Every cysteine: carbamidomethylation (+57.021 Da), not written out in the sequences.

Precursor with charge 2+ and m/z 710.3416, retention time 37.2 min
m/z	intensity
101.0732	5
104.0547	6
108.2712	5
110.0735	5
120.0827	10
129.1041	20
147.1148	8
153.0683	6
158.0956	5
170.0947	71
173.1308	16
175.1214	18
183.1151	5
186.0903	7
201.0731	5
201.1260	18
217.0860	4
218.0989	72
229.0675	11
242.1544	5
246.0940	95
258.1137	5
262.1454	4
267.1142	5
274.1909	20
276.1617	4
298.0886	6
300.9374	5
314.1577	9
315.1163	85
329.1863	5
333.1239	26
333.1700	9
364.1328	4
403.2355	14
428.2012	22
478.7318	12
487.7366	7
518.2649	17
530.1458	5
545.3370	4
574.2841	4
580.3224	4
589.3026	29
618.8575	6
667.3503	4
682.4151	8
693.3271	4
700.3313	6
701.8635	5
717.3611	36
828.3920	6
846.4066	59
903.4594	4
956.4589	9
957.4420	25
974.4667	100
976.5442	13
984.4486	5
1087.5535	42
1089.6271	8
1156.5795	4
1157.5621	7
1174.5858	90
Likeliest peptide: NMSIQEQADEVR, 0.99
Mods: none; Monoisotopic mass: 1418.6460 Da; Intensity explained: 77%; Backbone bonds with an ion: 10 of 11; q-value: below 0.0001; Protein match: Inosine-5'-monophosphate dehydrogenase (guaB, A0A2R8A4L3); Protein's organism: Carnobacterium divergens; Measured neutral mass: 1418.669 Da; Order not shown by the fragments: N1-M2
Ion assignments:
- y1, 175.1214
- y2, 274.1909
- y3, 403.2355
- y4, 518.2649
- y5, 589.3026
- y6, 717.3611
- y7, 846.4066
- y8, 974.4667
- y8++, 487.7366
- y9, 1087.5535
- y10, 1174.5858
- b2, 246.0940
- b3, 333.1239
- y1-NH3, 158.0956
- y6-NH3, 700.3313
- y7-H2O, 828.3920
- y8-H2O, 956.4589
- y8-NH3, 957.4420
- y8-H2O++, 478.7318
- y10-H2O, 1156.5795
- y10-NH3, 1157.5621
- b2-NH3, 229.0675
- b3-H2O, 315.1163
- b4-H2O, 428.2012
- a2, 218.0989
- int. SI-CO, 173.1308
- int. SI-H2O, 183.1151
- int. SI, 201.1260
- int. IQ, 242.1544
- int. QE, 258.1137
- int. SIQ, 329.1863
- immonium Q, 101.0732
- immonium M, 104.0547

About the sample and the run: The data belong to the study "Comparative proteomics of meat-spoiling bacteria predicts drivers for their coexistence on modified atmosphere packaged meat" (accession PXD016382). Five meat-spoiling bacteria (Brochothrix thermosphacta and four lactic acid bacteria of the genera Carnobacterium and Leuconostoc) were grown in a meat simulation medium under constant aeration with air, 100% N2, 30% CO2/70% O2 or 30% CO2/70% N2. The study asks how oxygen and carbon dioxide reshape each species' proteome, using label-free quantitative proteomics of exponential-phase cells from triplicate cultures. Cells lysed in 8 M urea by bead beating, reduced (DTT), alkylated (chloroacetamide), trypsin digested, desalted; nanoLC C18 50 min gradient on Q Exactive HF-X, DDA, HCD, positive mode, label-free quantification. Recorded for this sample: material: bacterial cells; medium: meat simulation medium; time: exponential growth phase. Peptides were generated by digestion with trypsin. Data were collected with HCD fragmentation on Q Exactive HF-X.